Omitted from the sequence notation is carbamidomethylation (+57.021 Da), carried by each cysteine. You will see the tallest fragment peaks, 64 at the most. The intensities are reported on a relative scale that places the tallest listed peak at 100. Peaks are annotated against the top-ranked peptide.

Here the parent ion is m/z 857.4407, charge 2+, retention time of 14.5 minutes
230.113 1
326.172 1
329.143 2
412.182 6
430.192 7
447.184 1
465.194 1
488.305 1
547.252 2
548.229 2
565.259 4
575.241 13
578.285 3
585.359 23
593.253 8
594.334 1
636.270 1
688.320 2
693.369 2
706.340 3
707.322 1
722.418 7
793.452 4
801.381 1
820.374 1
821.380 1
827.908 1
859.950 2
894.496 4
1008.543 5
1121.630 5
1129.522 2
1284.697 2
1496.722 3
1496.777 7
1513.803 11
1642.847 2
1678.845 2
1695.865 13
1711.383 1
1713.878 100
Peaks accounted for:
mz,ion
488.305,y(4)
585.359,y(5)
722.418,y(6)
793.452,y(7)
894.496,y(8)
1008.543,y(9)
1121.630,y(10)
1284.697,y(11)
693.369,y(12)(2+)
1513.803,y(13)
1642.847,y(14)
329.143,b(3)
430.192,b(4)
593.253,b(5)
706.340,b(6)
820.374,b(7)
1129.522,b(10)
565.259,b(10)(2+)
1496.777,y(13)-NH3
412.182,b(4)-H2O
575.241,b(5)-H2O
688.320,b(6)-H2O
1713.878,precursor
230.113,QT internal
326.172,PDL internal
821.380,b(7) iso1
Suggested sequence: AEQTYINTAHPDLLK, probability 99%
Formula: C76H120N20O25; Calculated mass: 1712.8733 Da; Intensity explained: 86%; Bonds covered: 11 of 14; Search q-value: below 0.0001; Protein: Vacuolar protein sorting-associated protein 1 (VPS1, P21576); Organism: Saccharomyces cerevisiae

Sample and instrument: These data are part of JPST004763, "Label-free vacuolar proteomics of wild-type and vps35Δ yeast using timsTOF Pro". This sample is of Saccharomyces cerevisiae origin. Sample details: strain: BY4741; material: isolated vacuoles; genotype: wild type; time: stationary phase. Proteolysis was carried out with trypsin. MS used: timsTOF Pro.